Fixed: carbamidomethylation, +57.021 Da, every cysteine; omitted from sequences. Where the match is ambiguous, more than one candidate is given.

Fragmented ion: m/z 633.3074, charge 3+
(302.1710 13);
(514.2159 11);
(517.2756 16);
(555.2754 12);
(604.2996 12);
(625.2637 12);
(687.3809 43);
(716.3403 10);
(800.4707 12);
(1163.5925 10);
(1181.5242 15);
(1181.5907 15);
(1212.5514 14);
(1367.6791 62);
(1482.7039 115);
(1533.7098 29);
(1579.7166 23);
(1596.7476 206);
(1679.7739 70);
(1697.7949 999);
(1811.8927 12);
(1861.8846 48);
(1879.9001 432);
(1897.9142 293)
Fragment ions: 517.2756 is y(3); 687.3809 is y(5); 800.4707 is y(6); 1181.5907 is y(9); 1367.6791 is y(10); 1482.7039 is y(11); 1596.7476 is y(12); 1697.7949 is y(13); 604.2996 is y(14)³⁺; 302.1710 is b(3); 1163.5925 is y(9)-H2O; 1579.7166 is y(12)-NH3; 1679.7739 is y(13)-H2O; 514.2159 is b(5)-NH3; 1897.9142 is p
Candidate: SLTNDWEDHLAVK[+86.0368]HF, strong
Modifications: hydroxyisobutyrylation on K13
Theoretical neutral mass: 1896.9006 Da
Mass error: -0.1 ppm
Explained intensity: 76%
Bond coverage: 9 of 14
Protein: Heat shock protein HSP 90-beta (Hsp90ab1, P11499)
Organism: Mus musculus
Precursor neutral mass: 1896.900 Da
Order not shown by the fragments: E7-H9, A11-V12, K13-F15

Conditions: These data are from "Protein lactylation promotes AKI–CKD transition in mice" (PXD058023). Taxon: Mus musculus. The study asks whether protein lactylation drives the transition from acute kidney injury to chronic kidney disease in mice. Severe and moderate ischemic AKI models (35 or 25 min bilateral renal ischemia) were compared, and the lactylome of kidney tissue was profiled over time after injury. Recorded for this sample: material: kidney. Digestion of the proteins employed trypsin. The experiment used timsTOF Pro as its mass spectrometer. Multiply charged fragments may be listed at their singly charged m/z, since the data were charge-deconvoluted.